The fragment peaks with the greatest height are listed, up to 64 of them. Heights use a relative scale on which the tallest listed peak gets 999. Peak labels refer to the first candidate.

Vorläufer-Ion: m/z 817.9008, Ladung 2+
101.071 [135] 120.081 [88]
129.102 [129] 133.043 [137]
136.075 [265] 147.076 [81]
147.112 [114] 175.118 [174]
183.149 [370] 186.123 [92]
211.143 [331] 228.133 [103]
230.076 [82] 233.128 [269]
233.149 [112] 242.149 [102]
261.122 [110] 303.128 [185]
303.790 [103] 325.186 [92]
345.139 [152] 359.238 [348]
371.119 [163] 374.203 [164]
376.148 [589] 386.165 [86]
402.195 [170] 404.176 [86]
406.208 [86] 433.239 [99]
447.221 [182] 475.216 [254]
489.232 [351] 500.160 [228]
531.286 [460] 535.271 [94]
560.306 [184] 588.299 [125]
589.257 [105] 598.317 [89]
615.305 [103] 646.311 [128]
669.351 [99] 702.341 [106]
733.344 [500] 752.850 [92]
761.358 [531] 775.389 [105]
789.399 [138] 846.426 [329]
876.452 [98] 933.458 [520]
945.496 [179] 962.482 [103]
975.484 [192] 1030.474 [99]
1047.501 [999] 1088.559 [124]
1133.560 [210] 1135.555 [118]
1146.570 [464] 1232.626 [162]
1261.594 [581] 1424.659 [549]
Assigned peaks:
175.118 → y1 +R
359.238 → y3 +LA
531.286 → y5 +GD
646.311 → y6 +D
733.344 → y7 +S
846.426 → y8 +L
933.458 → y9 +S
1047.501 → y10 +N
1146.570 → y11 +V
1261.594 → y12 +D
1424.659 → y13 +Y
761.358 → y14++ +P
211.143 → b2 +LP
374.203 → b3 +Y
489.232 → b4 +D
588.299 → b5 +V
702.341 → b6 +N
1030.474 → y10-NH3
752.850 → y14-NH3++
183.149 → a2
560.306 → a5
233.128 → internal PY-CO
261.122 → internal PY
376.148 → internal PYD
402.195 → internal NSLS
475.216 → internal PYDV
589.257 → internal PYDVN
136.075 → Imm-Y
Shortlist:
1. LPYDVNSLSDGDLAR, high, 99%
Chemical formula: C70H111N19O26
Theoretical neutral mass: 1633.7948 Da
Intensity explained: 67%
Bond coverage: 12 of 14
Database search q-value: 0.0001
Protein match: Lamina-associated polypeptide 2-like isoform X1 (LOC116301086, A0A6P8IGT1)
Location: 90-104
Specificity: one end was not made by the enzyme

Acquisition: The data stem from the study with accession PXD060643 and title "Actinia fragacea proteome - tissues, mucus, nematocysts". This one is from Actinia fragacea. Sample details: extract: SDT buffer protein extract, trypsin digest. Proteins were proteolysed with trypsin. Spectra were recorded on Q Exactive HF using HCD fragmentation.